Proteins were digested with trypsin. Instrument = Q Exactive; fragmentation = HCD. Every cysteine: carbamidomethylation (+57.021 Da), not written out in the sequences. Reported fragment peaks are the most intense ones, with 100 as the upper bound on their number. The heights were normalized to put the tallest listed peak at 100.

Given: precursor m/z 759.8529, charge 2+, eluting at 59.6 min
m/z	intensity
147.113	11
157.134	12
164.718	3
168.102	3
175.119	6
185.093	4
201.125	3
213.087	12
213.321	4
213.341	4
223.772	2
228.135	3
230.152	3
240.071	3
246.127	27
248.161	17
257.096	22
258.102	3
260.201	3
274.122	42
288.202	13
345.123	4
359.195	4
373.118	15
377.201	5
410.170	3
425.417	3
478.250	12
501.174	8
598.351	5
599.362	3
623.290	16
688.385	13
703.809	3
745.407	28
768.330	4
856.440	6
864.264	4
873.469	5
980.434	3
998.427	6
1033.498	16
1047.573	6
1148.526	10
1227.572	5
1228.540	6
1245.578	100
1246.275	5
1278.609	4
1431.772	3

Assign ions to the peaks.
y1 (147.113), y2 (248.161), y3 (377.201), y4 (478.250), y6 (688.385), y7 (745.407), y8 (873.469), y9 (1033.498), y10 (1148.526), y11 (1245.578), y11^2 (623.290), b2 (274.122), y2-18 (230.152), y3-18 (359.195), y8-17 (856.440), y11-18 (1227.572), y11-17 (1228.540), a2 (246.127), int PD-28 (185.093), int PD (213.087), int CPD (373.118), int PDCQ (501.174)

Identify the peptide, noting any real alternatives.
ICPDCQGPLTETK (high, 99%)

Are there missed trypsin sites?
Missed cleavages: none.

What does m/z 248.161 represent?
m/z 248.161, ion y2, the last 2 residues (TK), charge 1+.

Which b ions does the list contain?
b2.

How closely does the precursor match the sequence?
The m/z should be 759.8500 in theory, so the error is +3.8 ppm.